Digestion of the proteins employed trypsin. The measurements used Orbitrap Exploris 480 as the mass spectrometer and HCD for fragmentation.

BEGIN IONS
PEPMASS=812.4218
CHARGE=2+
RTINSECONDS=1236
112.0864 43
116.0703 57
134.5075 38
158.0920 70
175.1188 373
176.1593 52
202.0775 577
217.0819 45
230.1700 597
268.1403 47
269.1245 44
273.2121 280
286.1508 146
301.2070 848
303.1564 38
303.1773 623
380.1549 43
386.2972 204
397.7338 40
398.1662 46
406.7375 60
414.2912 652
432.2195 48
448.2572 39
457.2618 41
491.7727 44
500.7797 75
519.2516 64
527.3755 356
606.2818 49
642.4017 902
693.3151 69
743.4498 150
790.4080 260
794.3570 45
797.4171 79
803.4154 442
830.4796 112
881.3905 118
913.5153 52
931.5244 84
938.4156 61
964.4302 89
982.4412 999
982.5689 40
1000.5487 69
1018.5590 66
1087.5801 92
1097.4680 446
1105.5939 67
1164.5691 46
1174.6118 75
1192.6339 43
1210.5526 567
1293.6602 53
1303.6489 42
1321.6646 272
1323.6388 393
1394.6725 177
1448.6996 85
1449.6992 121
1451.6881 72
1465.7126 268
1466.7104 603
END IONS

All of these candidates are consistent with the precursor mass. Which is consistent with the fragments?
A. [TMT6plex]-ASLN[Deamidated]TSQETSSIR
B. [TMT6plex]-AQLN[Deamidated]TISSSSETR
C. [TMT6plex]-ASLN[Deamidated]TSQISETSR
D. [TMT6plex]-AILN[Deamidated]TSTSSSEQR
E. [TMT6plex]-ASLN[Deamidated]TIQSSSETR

D, which is [TMT6plex]-AILN[Deamidated]TSTSSSEQR. Matching b and y ions: 4 for A, 4 for B, 4 for C, 23 for D and 6 for E.

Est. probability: 99%
Marked peaks: 175.1188 is y1 +R, 303.1773 is y2 +Q, 432.2195 is y3 +E, 519.2516 is y4 +S, 606.2818 is y5 +S, 693.3151 is y6 +S, 794.3570 is y7 +T, 881.3905 is y8 +S, 982.4412 is y9 +T, 1097.4680 is y10 +N[Deamidated], 1210.5526 is y11 +L, 1323.6388 is y12 +I, 301.2070 is b1 +[TMT6plex]-A, 414.2912 is b2 +I, 527.3755 is b3 +L, 642.4017 is b4 +N[Deamidated], 743.4498 is b5 +T, 830.4796 is b6 +S, 931.5244 is b7 +T, 1018.5590 is b8 +S, 1105.5939 is b9 +S, 1192.6339 is b10 +S, 1321.6646 is b11 +E, 158.0920 is y1-17, 286.1508 is y2-17, 964.4302 is y9-18, 913.5153 is b7-18, 1000.5487 is b8-18, 1087.5801 is b9-18, 1174.6118 is b10-18, 1303.6489 is b11-18, 273.2121 is a1, 386.2972 is a2, 803.4154 is precursor-18^2, 217.0819 is int N[Deamidated]T, 112.0864 is imm. R-17, 230.1700 is whole tag